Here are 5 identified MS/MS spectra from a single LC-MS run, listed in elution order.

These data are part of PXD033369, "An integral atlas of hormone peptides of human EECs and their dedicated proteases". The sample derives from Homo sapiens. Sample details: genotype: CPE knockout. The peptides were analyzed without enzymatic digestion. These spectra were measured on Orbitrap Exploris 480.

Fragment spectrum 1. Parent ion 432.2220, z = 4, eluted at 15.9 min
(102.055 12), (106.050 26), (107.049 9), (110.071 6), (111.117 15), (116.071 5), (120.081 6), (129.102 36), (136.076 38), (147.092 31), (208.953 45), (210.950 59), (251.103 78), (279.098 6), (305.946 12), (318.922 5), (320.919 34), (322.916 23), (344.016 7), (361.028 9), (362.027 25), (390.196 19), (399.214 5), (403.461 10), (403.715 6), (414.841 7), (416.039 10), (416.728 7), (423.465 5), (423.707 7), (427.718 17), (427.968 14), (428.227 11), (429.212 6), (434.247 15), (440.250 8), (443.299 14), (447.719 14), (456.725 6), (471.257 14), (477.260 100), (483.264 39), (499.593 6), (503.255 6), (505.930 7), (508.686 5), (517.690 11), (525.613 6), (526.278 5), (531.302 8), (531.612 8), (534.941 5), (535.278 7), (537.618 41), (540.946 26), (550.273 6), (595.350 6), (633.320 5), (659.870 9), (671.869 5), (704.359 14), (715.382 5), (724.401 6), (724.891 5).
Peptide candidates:
1. DYEEKTKKAERELS | 0.99
Formula: C73H120N20O28
Species: Homo sapiens
Peak assignments:
(102.055 12) [E immonium], (106.050 26) [y1+], (107.049 9) [unassigned], (110.071 6) [unassigned], (111.117 15) [unassigned], (116.071 5) [unassigned], (120.081 6) [unassigned], (129.102 36) [unassigned], (136.076 38) [Y immonium], (147.092 31) [unassigned], (208.953 45) [unassigned], (210.950 59) [unassigned], (251.103 78) [a2+], (279.098 6) [b2+], (305.946 12) [unassigned], (318.922 5) [unassigned], (320.919 34) [unassigned], (322.916 23) [unassigned], (344.016 7) [unassigned], (361.028 9) [unassigned], (362.027 25) [unassigned], (390.196 19) [unassigned], (399.214 5) [unassigned], (403.461 10) [unassigned], (403.715 6) [unassigned], (414.841 7) [unassigned], (416.039 10) [unassigned], (416.728 7) [y7++], (423.465 5) [unassigned], (423.707 7) [unassigned], (427.718 17) [precursor-H2O++++], (427.968 14) [precursor-NH3++++], (428.227 11) [unassigned], (429.212 6) [unassigned], (434.247 15) [unassigned], (440.250 8) [y11+++], (443.299 14) [unassigned], (447.719 14) [b7++], (456.725 6) [unassigned], (471.257 14) [unassigned], (477.260 100) [unassigned], (483.264 39) [y12+++], (499.593 6) [unassigned], (503.255 6) [b12+++], (505.930 7) [unassigned], (508.686 5) [unassigned], (517.690 11) [unassigned], (525.613 6) [unassigned], (526.278 5) [unassigned], (531.302 8) [y9++], (531.612 8) [unassigned], (534.941 5) [unassigned], (535.278 7) [unassigned], (537.618 41) [y13+++], (540.946 26) [b13+++], (550.273 6) [unassigned], (595.350 6) [y10++], (633.320 5) [y5+], (659.870 9) [y11++], (671.869 5) [unassigned], (704.359 14) [y6+], (715.382 5) [y12-H2O++], (724.401 6) [unassigned], (724.891 5) [unassigned].

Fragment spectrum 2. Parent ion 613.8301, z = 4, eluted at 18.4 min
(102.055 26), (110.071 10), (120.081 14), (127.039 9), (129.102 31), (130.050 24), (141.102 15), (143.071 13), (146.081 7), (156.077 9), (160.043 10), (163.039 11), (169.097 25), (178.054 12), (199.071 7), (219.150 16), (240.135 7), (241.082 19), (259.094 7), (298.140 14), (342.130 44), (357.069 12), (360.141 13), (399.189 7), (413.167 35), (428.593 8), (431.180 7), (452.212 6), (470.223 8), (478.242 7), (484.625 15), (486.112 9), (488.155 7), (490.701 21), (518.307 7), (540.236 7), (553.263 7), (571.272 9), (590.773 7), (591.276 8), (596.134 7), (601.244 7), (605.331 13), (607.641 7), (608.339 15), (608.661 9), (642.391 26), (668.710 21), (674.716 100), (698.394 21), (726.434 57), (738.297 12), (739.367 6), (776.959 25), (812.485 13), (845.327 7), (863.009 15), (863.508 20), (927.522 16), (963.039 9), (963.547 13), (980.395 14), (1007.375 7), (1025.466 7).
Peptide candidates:
1. [Acetyl]-SETAPAETATPAPVEKSPAKKKAT | 0.90
Formula: C106H178N28O38
Species: Homo sapiens
Peak assignments:
(102.055 26) [a1+], (110.071 10) [unassigned], (120.081 14) [unassigned], (127.039 9) [unassigned], (129.102 31) [unassigned], (130.050 24) [b1+], (141.102 15) [internal AP-CO], (143.071 13) [unassigned], (146.081 7) [unassigned], (156.077 9) [unassigned], (160.043 10) [unassigned], (163.039 11) [unassigned], (169.097 25) [internal AP], (178.054 12) [unassigned], (199.071 7) [unassigned], (219.150 16) [unassigned], (240.135 7) [internal APA], (241.082 19) [b2-H2O+], (259.094 7) [b2+], (298.140 14) [internal PAE], (342.130 44) [b3-H2O+], (357.069 12) [unassigned], (360.141 13) [b3+], (399.189 7) [internal ETAP], (413.167 35) [b4-H2O+], (428.593 8) [y12+++], (431.180 7) [b4+], (452.212 6) [unassigned], (470.223 8) [internal PAETA], (478.242 7) [unassigned], (484.625 15) [y14+++], (486.112 9) [unassigned], (488.155 7) [unassigned], (490.701 21) [unassigned], (518.307 7) [y15+++], (540.236 7) [unassigned], (553.263 7) [unassigned], (571.272 9) [internal PAETAT], (590.773 7) [unassigned], (591.276 8) [unassigned], (596.134 7) [unassigned], (601.244 7) [unassigned], (605.331 13) [unassigned], (607.641 7) [unassigned], (608.339 15) [unassigned], (608.661 9) [unassigned], (642.391 26) [y12++], (668.710 21) [unassigned], (674.716 100) [y20+++], (698.394 21) [y21+++], (726.434 57) [y14++], (738.297 12) [unassigned], (739.367 6) [unassigned], (776.959 25) [y15++], (812.485 13) [y16++], (845.327 7) [unassigned], (863.009 15) [y17++], (863.508 20) [y17++ M+1], (927.522 16) [y18++], (963.039 9) [y19++], (963.547 13) [y19++ M+1], (980.395 14) [unassigned], (1007.375 7) [unassigned], (1025.466 7) [unassigned].

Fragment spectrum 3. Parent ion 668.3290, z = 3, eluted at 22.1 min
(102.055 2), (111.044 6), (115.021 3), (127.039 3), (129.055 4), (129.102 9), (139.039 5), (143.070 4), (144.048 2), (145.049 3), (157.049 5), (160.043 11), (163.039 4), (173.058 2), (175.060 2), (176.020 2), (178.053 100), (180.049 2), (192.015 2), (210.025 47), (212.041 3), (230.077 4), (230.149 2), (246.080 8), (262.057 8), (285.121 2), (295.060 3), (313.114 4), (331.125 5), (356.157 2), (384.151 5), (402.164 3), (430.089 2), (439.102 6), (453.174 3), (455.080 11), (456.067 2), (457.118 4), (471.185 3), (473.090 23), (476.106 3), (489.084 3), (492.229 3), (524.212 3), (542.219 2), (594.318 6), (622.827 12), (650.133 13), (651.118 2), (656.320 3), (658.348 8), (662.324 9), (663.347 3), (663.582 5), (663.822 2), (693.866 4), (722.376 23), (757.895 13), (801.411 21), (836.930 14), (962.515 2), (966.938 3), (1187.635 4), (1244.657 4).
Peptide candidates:
1. DGGTASAGAAGPGAATKAVTKDE | 0.99
Formula: C81H135N25O34
Species: Homo sapiens
Peak assignments:
(102.055 2) [E immonium], (111.044 6) [unassigned], (115.021 3) [unassigned], (127.039 3) [unassigned], (129.055 4) [unassigned], (129.102 9) [unassigned], (139.039 5) [unassigned], (143.070 4) [unassigned], (144.048 2) [unassigned], (145.049 3) [unassigned], (157.049 5) [unassigned], (160.043 11) [unassigned], (163.039 4) [unassigned], (173.058 2) [b2+], (175.060 2) [unassigned], (176.020 2) [unassigned], (178.053 100) [unassigned], (180.049 2) [unassigned], (192.015 2) [unassigned], (210.025 47) [unassigned], (212.041 3) [unassigned], (230.077 4) [b3+], (230.149 2) [unassigned], (246.080 8) [unassigned], (262.057 8) [unassigned], (285.121 2) [unassigned], (295.060 3) [unassigned], (313.114 4) [b4-H2O+], (331.125 5) [b4+], (356.157 2) [unassigned], (384.151 5) [b5-H2O+], (402.164 3) [b5+], (430.089 2) [unassigned], (439.102 6) [unassigned], (453.174 3) [unassigned], (455.080 11) [unassigned], (456.067 2) [unassigned], (457.118 4) [unassigned], (471.185 3) [b6-H2O+], (473.090 23) [unassigned], (476.106 3) [unassigned], (489.084 3) [unassigned], (492.229 3) [y4+], (524.212 3) [unassigned], (542.219 2) [b7-H2O+], (594.318 6) [y12++], (622.827 12) [y13++], (650.133 13) [unassigned], (651.118 2) [unassigned], (656.320 3) [unassigned], (658.348 8) [y14++], (662.324 9) [unassigned], (663.347 3) [unassigned], (663.582 5) [unassigned], (663.822 2) [unassigned], (693.866 4) [y15++], (722.376 23) [y16++], (757.895 13) [y17++], (801.411 21) [y18++], (836.930 14) [y19++], (962.515 2) [y9+], (966.938 3) [unassigned], (1187.635 4) [y12+], (1244.657 4) [y13+].

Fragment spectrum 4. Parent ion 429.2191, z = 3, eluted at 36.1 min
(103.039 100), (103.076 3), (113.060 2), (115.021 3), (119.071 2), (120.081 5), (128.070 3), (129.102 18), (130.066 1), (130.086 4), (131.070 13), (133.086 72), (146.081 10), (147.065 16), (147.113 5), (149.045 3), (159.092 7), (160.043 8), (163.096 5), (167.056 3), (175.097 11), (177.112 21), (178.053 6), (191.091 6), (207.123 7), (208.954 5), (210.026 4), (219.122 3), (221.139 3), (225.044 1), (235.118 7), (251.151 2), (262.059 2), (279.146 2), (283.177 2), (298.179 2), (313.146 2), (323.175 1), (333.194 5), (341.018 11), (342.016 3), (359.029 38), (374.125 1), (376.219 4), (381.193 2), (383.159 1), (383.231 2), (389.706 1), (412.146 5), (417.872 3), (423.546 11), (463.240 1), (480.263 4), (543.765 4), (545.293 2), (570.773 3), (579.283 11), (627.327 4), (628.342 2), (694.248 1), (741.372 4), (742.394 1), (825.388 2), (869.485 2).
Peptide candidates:
1. KAGC[Carbamidomethyl]KNFFWK | 0.90
Formula: C61H88N16O13S
Species: Homo sapiens
Peak assignments:
(103.039 100) [unassigned], (103.076 3) [unassigned], (113.060 2) [unassigned], (115.021 3) [unassigned], (119.071 2) [unassigned], (120.081 5) [b3-H2O++], (128.070 3) [unassigned], (129.102 18) [y1-H2O+], (130.066 1) [unassigned], (130.086 4) [y1-NH3+], (131.070 13) [unassigned], (133.086 72) [unassigned], (146.081 10) [unassigned], (147.065 16) [unassigned], (147.113 5) [y1+], (149.045 3) [unassigned], (159.092 7) [W immonium], (160.043 8) [unassigned], (163.096 5) [unassigned], (167.056 3) [unassigned], (175.097 11) [unassigned], (177.112 21) [unassigned], (178.053 6) [unassigned], (191.091 6) [unassigned], (207.123 7) [unassigned], (208.954 5) [unassigned], (210.026 4) [unassigned], (219.122 3) [unassigned], (221.139 3) [unassigned], (225.044 1) [unassigned], (235.118 7) [unassigned], (251.151 2) [unassigned], (262.059 2) [unassigned], (279.146 2) [unassigned], (283.177 2) [unassigned], (298.179 2) [unassigned], (313.146 2) [unassigned], (323.175 1) [unassigned], (333.194 5) [y2+], (341.018 11) [unassigned], (342.016 3) [unassigned], (359.029 38) [unassigned], (374.125 1) [unassigned], (376.219 4) [unassigned], (381.193 2) [unassigned], (383.159 1) [unassigned], (383.231 2) [unassigned], (389.706 1) [unassigned], (412.146 5) [unassigned], (417.872 3) [unassigned], (423.546 11) [precursor-NH3+++], (463.240 1) [y3-NH3+], (480.263 4) [y3+], (543.765 4) [y8++], (545.293 2) [b5+], (570.773 3) [y9-NH3++], (579.283 11) [y9++], (627.327 4) [y4+], (628.342 2) [unassigned], (694.248 1) [unassigned], (741.372 4) [y5+], (742.394 1) [unassigned], (825.388 2) [unassigned], (869.485 2) [unassigned].

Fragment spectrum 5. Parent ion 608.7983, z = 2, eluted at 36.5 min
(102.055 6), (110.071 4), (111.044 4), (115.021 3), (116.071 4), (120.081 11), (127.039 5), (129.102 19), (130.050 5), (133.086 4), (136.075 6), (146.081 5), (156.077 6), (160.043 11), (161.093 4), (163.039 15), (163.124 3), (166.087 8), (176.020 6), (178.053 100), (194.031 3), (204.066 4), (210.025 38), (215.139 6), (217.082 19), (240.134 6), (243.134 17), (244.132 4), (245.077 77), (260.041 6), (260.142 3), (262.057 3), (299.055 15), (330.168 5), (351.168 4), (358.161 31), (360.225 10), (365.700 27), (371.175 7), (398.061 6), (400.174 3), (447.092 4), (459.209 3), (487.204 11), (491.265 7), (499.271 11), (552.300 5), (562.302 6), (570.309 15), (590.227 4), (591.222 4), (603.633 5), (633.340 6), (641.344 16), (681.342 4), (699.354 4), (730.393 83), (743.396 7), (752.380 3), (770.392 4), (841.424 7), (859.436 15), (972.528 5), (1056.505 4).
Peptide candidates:
1. DEIEPAAMKAAA | 0.99
Formula: C51H85N13O19S
Species: Homo sapiens
Peak assignments:
(102.055 6) [E immonium], (110.071 4) [unassigned], (111.044 4) [unassigned], (115.021 3) [unassigned], (116.071 4) [unassigned], (120.081 11) [unassigned], (127.039 5) [unassigned], (129.102 19) [unassigned], (130.050 5) [unassigned], (133.086 4) [unassigned], (136.075 6) [unassigned], (146.081 5) [unassigned], (156.077 6) [unassigned], (160.043 11) [unassigned], (161.093 4) [y2+], (163.039 15) [unassigned], (163.124 3) [unassigned], (166.087 8) [unassigned], (176.020 6) [unassigned], (178.053 100) [unassigned], (194.031 3) [unassigned], (204.066 4) [unassigned], (210.025 38) [unassigned], (215.139 6) [internal EI-CO], (217.082 19) [a2+], (240.134 6) [internal PAA], (243.134 17) [internal EI], (244.132 4) [unassigned], (245.077 77) [b2+], (260.041 6) [unassigned], (260.142 3) [internal MK], (262.057 3) [unassigned], (299.055 15) [unassigned], (330.168 5) [a3+], (351.168 4) [unassigned], (358.161 31) [b3+], (360.225 10) [y4+], (365.700 27) [y8++], (371.175 7) [internal PAAM], (398.061 6) [unassigned], (400.174 3) [unassigned], (447.092 4) [unassigned], (459.209 3) [a4+], (487.204 11) [b4+], (491.265 7) [y5+], (499.271 11) [internal PAAMK], (552.300 5) [unassigned], (562.302 6) [y6+], (570.309 15) [internal PAAMKA], (590.227 4) [unassigned], (591.222 4) [unassigned], (603.633 5) [unassigned], (633.340 6) [y7+], (641.344 16) [unassigned], (681.342 4) [unassigned], (699.354 4) [unassigned], (730.393 83) [y8+], (743.396 7) [unassigned], (752.380 3) [unassigned], (770.392 4) [unassigned], (841.424 7) [y9-H2O+], (859.436 15) [y9+], (972.528 5) [y10+], (1056.505 4) [b10+].